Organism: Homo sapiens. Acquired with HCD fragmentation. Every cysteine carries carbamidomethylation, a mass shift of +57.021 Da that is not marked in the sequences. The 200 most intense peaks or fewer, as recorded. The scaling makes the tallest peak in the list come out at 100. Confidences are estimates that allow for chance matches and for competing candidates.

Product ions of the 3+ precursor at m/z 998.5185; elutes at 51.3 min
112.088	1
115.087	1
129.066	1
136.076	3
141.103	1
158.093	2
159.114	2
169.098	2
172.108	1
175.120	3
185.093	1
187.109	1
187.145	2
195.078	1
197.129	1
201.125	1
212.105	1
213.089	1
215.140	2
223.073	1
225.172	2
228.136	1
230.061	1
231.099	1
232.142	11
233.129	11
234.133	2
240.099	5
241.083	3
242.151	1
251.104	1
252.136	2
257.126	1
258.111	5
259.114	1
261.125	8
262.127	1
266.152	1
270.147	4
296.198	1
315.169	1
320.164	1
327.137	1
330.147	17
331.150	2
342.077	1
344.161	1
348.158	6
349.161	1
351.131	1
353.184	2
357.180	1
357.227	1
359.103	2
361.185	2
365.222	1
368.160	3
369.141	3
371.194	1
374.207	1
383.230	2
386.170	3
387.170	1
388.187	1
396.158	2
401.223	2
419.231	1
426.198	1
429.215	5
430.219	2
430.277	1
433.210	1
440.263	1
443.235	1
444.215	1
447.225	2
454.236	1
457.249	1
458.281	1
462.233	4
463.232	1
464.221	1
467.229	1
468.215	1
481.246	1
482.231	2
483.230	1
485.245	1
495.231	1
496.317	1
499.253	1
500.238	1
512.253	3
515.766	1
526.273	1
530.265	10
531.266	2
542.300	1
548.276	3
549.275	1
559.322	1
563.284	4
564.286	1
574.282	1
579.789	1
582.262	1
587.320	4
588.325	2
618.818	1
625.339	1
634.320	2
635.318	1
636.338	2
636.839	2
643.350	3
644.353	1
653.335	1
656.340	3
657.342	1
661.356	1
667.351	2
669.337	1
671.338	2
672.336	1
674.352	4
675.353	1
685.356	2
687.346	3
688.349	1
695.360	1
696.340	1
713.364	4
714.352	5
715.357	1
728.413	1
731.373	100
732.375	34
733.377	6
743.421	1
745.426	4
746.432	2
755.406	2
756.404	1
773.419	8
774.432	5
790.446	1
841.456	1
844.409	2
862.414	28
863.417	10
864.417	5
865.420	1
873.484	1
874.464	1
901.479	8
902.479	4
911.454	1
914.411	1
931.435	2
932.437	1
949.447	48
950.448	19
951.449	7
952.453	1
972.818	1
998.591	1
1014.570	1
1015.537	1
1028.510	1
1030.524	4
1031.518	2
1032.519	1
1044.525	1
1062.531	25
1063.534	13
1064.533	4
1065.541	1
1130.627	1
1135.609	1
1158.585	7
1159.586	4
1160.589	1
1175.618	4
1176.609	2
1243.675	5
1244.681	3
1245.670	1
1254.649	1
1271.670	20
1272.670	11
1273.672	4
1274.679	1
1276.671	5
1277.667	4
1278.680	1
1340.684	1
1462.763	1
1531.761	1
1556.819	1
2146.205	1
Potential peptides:
* RLSTESVQEQLPYSVTLISMPATTEGR - secure
Mods: none
Chemical formula: C128H213N35O45S
Theoretical neutral mass: 2992.5176 Da
Precursor error: +5.4 ppm
Explained intensity: 85%
Bonds covered: 21 of 26
Protein match: LIM domain kinase 2 (LIMK2, P53671)
Taxon: Homo sapiens
Neutral mass: 2992.534 Da
Explained peaks: 112.088 -> imm(R-NH3), 136.076 -> imm(Y), 141.103 -> internal PA-CO, 158.093 -> y1-NH3, 159.114 -> internal SV-CO, 169.098 -> internal PA, 175.120 -> y1, 187.109 -> internal SV, 187.145 -> internal TL-CO, 197.129 -> internal TL-H2O, 201.125 -> internal LS, 213.089 -> internal TE-H2O, 215.140 -> internal TL, 228.136 -> internal VQ, 231.099 -> internal TE, 232.142 -> y2, 233.129 -> internal PY-CO, 234.133 -> internal PY-CO M+1, 240.099 -> internal QE-H2O, 242.151 -> internal QL, 251.104 -> internal YS, 252.136 -> internal PAT-H2O, 258.111 -> internal QE, 259.114 -> internal QE M+1, 261.125 -> internal PY, 262.127 -> internal PY M+1, 270.147 -> internal PAT, 315.169 -> internal SVQ, 330.147 -> internal PYS-H2O, 331.150 -> internal PYS-H2O M+1, 344.161 -> y3-NH3, 348.158 -> internal PYS, 349.161 -> internal PYS M+1, 353.184 -> internal EQL-H2O, 357.180 -> internal VQE, 357.227 -> b3, 361.185 -> y3, 368.160 -> internal QEQ-H2O, 371.194 -> internal EQL, 374.207 -> internal LPY, 386.170 -> internal QEQ, 387.170 -> internal SMPA, 440.263 -> b4-H2O, 444.215 -> internal ESVQ, 447.225 -> internal PYSV, 462.233 -> y4, 463.232 -> y4 M+1, 499.253 -> internal QEQL, 500.238 -> internal PATTE, 515.766 -> b9^2, 548.276 -> internal PYSVT, 549.275 -> internal PYSVT M+1, 559.322 -> a5, 563.284 -> y5, 564.286 -> y5 M+1, 587.320 -> b5, 588.325 -> b5 M+1, 634.320 -> y6, 635.318 -> y6 M+1, 636.338 -> b11^2, 636.839 -> b11^2 M+1, 656.340 -> b6-H2O, 657.342 -> b6-H2O M+1, 661.356 -> internal PYSVTL, 674.352 -> b6, 675.353 -> b6 M+1, 713.364 -> y7-H2O, 714.352 -> y7-NH3, 715.357 -> y7-NH3 M+1, 731.373 -> y7, 732.375 -> y7 M+1, 733.377 -> y7 M+2, 745.426 -> a7, 746.432 -> a7 M+1, 755.406 -> b7-H2O, 756.404 -> b7-H2O M+1, 773.419 -> b7, 844.409 -> y8-H2O, 862.414 -> y8, 863.417 -> y8 M+1, 864.417 -> y8 M+2, 865.420 -> y8 M+3, 873.484 -> a8, 901.479 -> b8, 902.479 -> b8 M+1, 931.435 -> y9-H2O, 932.437 -> y9-H2O M+1, 949.447 -> y9, 950.448 -> y9 M+1, 951.449 -> y9 M+2, 952.453 -> y9 M+3, 1030.524 -> b9, 1044.525 -> y10-H2O, 1062.531 -> y10, 1063.534 -> y10 M+1, 1064.533 -> y10 M+2, 1065.541 -> y10 M+3, 1158.585 -> b10, 1159.586 -> b10 M+1, 1160.589 -> b10 M+2, 1175.618 -> y11, 1243.675 -> a11, 1244.681 -> a11 M+1, 1254.649 -> b11-NH3, 1271.670 -> b11, 1272.670 -> b11 M+1, 1273.672 -> b11 M+2, 1274.679 -> b11 M+3, 1276.671 -> y12, 1277.667 -> y12 M+1, 1278.680 -> y12 M+2, 1462.763 -> y14